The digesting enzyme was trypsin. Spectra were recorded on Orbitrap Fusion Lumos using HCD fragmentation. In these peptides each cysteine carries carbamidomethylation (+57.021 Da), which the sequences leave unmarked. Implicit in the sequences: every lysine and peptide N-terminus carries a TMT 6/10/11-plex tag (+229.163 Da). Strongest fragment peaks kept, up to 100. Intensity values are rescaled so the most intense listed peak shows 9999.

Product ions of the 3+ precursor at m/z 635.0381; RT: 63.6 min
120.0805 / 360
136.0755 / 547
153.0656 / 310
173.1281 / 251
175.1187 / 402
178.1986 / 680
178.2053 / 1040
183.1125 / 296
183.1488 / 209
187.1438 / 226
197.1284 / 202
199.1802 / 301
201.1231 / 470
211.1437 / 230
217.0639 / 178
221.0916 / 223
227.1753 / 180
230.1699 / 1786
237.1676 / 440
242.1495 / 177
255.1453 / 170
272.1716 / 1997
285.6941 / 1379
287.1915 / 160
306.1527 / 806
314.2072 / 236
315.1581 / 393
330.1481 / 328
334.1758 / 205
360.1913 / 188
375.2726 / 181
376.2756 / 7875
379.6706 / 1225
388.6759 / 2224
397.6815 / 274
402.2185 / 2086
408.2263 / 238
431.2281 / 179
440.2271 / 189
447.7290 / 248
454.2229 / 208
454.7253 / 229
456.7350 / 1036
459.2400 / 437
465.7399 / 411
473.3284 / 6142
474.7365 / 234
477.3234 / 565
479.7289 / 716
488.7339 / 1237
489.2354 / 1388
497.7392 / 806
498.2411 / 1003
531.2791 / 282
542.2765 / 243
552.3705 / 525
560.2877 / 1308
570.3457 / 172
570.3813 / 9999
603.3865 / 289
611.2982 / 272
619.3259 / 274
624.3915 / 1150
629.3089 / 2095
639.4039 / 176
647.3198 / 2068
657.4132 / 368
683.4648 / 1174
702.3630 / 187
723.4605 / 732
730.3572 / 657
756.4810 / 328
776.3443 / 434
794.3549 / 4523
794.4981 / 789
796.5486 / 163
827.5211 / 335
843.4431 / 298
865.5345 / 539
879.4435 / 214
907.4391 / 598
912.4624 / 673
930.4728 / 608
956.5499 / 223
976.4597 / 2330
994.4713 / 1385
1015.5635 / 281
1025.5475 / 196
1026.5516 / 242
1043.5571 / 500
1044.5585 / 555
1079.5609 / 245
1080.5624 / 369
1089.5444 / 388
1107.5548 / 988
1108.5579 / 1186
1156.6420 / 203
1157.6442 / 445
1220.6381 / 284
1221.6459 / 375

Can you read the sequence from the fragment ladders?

In neutral form, the 3+ precursor at m/z 635.0381 has a mass of 1902.092 Da.

The y-ion series, read from the C-terminus, with a start of 19.018 (water plus a proton):
y1 376.2756: +357.2578 = K(+229.16)
y2 473.3284: +97.0528 = P
y3 570.3813: +97.0529 = P
y4 683.4648: +113.0835 = L/I
y5 796.5486: +113.0838 = L/I
Beyond the last y ion, up to the whole peptide (MH+): 1106.55 = an unassigned stretch

b-ion ladder, read starting at the N-terminus, from a single proton (1.007):
b1 287.1915: +286.1842 = G with the terminal +229.16
b2 402.2185: +115.0270 = a mass that would fit D
b3 459.2400: +57.0215 = G
b4 560.2877: +101.0477 = T
b5 647.3198: +87.0321 = S
b6 794.3549: +147.0351 = M(+15.99)
b7 907.4391: +113.0842 = L/I
b8 994.4713: +87.0322 = S
b9 1107.5548: +113.0835 = L/I
b10 1220.6381: +113.0833 = L/I

From these steps alone: G<115.0270>GTSM(+15.99)LSLLLPPK. Leu and Ile weigh the same, so both are written L.

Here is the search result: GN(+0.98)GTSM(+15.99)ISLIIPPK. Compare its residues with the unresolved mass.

Gap 115.0270 -> N(+0.98) (115.027)
Its calculated mass is 1902.090 Da, and the precursor gives 1902.092.

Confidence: 0.99
Peaks accounted for: 173.1281 (internal-IS-CO) | 183.1125 (internal-IS-H2O) | 183.1488 (internal-IP-CO) | 199.1802 (internal-LI-CO) | 201.1231 (internal-IS) | 211.1437 (internal-IP) | 227.1753 (internal-LI) | 230.1699 (whole tag) | 237.1676 (y2 2+) | 285.6941 (y3 2+) | 287.1915 (b1) | 314.2072 (internal-ISL) | 376.2756 (y1) | 402.2185 (b2) | 459.2400 (b3) | 473.3284 (y2) | 542.2765 (b4-H2O) | 552.3705 (y3-H2O) | 560.2877 (b4) | 570.3813 (y3) | 619.3259 (a5) | 629.3089 (b5-H2O) | 647.3198 (b5) | 683.4648 (y4) | 730.3572 (b6-CH4SO) | 776.3443 (b6-H2O) | 794.3549 (b6) | 796.5486 (y5) | 843.4431 (b7-CH4SO) | 879.4435 (a7) | 907.4391 (b7) | 930.4728 (b8-CH4SO) | 976.4597 (b8-H2O) | 994.4713 (b8) | 1043.5571 (b9-CH4SO) | 1044.5585 (b9-CH4SO isotope) | 1079.5609 (a9) | 1089.5444 (b9-H2O) | 1107.5548 (b9) | 1108.5579 (b9 isotope) | 1156.6420 (b10-CH4SO) | 1220.6381 (b10) | 1221.6459 (b10 isotope)